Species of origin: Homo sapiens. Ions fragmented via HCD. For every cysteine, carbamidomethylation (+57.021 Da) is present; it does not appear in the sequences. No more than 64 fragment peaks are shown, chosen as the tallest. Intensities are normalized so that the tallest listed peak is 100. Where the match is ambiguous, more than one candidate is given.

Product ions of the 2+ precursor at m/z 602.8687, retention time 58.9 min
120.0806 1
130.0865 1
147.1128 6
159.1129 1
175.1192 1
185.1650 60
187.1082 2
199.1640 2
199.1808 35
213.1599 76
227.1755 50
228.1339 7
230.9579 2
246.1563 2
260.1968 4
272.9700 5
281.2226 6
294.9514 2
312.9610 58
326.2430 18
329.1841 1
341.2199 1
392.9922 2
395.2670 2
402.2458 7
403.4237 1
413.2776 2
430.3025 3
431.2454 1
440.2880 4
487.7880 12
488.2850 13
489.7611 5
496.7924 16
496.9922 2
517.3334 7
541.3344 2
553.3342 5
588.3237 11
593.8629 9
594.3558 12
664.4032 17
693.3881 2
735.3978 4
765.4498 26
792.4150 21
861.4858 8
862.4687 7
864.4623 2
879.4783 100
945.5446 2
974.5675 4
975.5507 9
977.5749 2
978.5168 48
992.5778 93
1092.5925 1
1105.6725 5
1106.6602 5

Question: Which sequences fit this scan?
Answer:
#1 VLINTFSGLLK: almost certain

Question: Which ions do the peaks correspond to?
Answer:
immonium F 120.0806
y1-17 130.0865
y1 147.1128
a2 185.1650
internal-LI-28 199.1808
b2 213.1599
internal-LI 227.1755
internal-IN 228.1339
y2 260.1968
b3 326.2430
internal-INT 329.1841
internal-LIN 341.2199
y4-17 413.2776
y4 430.3025
y8-18^2 431.2454
b4 440.2880
y9-18^2 487.7880
y9-18^2+i 488.2850
y9^2 496.7924
y5 517.3334
b5 541.3344
y10^2 553.3342
precursor-18^2 593.8629
precursor-17^2 594.3558
y6 664.4032
y7 765.4498
y8-18 861.4858
y8-17 862.4687
b9 945.5446
y9-18 974.5675
y9-17 975.5507
y9 992.5778

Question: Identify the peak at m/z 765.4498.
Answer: The ion y7 gives the peak at m/z 765.4498; it corresponds to the last 7 residues (TFSGLLK), charge 1+.

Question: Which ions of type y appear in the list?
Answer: y1, y2, y4, y5, y6, y7, y9 and y10.

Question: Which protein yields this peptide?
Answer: Mitogen-activated protein kinase kinase kinase 6 (MAP3K6, O95382), residues 777 to 787.

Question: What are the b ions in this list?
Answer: b2, b3, b4, b5 and b9.